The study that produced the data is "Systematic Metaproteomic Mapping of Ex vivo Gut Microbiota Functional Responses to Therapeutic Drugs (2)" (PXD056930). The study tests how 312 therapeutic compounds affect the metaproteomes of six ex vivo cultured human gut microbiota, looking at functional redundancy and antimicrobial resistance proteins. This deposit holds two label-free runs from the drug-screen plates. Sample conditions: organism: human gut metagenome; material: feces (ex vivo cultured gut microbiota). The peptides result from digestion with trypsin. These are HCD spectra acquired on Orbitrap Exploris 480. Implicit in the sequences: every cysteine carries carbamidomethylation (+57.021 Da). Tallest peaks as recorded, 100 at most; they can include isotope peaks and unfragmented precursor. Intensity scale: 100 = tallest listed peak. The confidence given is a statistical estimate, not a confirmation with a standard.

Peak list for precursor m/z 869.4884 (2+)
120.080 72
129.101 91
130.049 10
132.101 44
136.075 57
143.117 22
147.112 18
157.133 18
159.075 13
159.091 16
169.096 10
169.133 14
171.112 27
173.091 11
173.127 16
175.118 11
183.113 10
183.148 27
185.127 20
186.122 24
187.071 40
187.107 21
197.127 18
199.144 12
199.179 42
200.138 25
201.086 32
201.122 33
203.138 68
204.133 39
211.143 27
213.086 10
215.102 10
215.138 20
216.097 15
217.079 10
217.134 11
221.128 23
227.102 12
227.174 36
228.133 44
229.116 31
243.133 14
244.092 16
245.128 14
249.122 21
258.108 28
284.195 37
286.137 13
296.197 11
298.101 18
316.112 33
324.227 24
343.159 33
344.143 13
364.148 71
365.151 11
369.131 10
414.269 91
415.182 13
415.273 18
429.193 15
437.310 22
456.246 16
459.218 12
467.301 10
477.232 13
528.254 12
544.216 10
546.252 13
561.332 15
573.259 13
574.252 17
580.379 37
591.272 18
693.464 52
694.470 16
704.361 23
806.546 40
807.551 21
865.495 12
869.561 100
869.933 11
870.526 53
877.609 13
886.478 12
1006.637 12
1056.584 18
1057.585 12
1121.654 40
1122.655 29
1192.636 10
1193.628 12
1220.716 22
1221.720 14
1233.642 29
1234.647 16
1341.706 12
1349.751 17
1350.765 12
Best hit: AGKPLLIIAEDVEGEAL
Estimated confidence: 99%
Modified residues: none; Calculated mass: 1736.9560 Da; Precursor error: +3.6 ppm; Share of listed intensity explained: 19%; Precursor neutral mass: 1736.962 Da; Specificity: one end was not made by the enzyme; Order not fixed by the main ion series: A1-L5, A9-E10, G14-E15
Annotation:
- y1+, 132.101
- y2-H2O+, 185.127
- y2+, 203.138
- b5+, 467.301
- b11++, 561.332
- b6+, 580.379
- b7+, 693.464
- b7+ iso1, 694.470
- b8+, 806.546
- b8+ iso1, 807.551
- b10+, 1006.637
- b11+, 1121.654
- b11+ iso1, 1122.655
- b12+, 1220.716
- b12+ iso1, 1221.720
- b13+, 1349.751
- b13+ iso1, 1350.765